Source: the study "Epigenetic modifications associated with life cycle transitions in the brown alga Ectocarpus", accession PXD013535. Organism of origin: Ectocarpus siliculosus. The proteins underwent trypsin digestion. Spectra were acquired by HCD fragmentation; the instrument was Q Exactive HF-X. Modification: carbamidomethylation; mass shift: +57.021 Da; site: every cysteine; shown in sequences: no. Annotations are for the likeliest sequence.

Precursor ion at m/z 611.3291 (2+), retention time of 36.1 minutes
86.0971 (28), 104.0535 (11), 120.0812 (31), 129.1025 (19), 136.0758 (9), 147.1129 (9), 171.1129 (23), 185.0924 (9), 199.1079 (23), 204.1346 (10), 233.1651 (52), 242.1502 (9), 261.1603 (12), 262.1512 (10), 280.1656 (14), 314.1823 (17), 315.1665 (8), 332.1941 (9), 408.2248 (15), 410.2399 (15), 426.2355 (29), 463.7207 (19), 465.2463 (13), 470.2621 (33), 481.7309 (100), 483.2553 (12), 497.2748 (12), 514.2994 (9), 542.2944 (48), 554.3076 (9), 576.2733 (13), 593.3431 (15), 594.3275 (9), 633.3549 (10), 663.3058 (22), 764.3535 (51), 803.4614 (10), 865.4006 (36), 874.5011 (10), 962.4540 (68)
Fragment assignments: 147.1129 y1; 633.3549 y6; 803.4614 y8; 874.5011 y9; 129.1025 y1-H2O; 514.2994 y5-H2O; 86.0971 L/I immonium; 104.0535 M immonium
Assignment: ISM(ox)AGITTANVK (very likely, 90%)
Modifications: oxidation on M3
Molecular formula: C51H92N14O18S
Monoisotopic mass: 1220.6435 Da
Precursor mass error: +0.1 ppm
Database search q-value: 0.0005
Residues whose order the peaks leave open: I1-M3, G5-I6, T7-V11
Probably mixed in: LFPTTSGQESR (2+, m/z 611.81): 261.1603 b2; 262.1512 y2; 576.2733 y5; 663.3058 y6; 764.3535 y7; 865.4006 y8; 962.4540 y9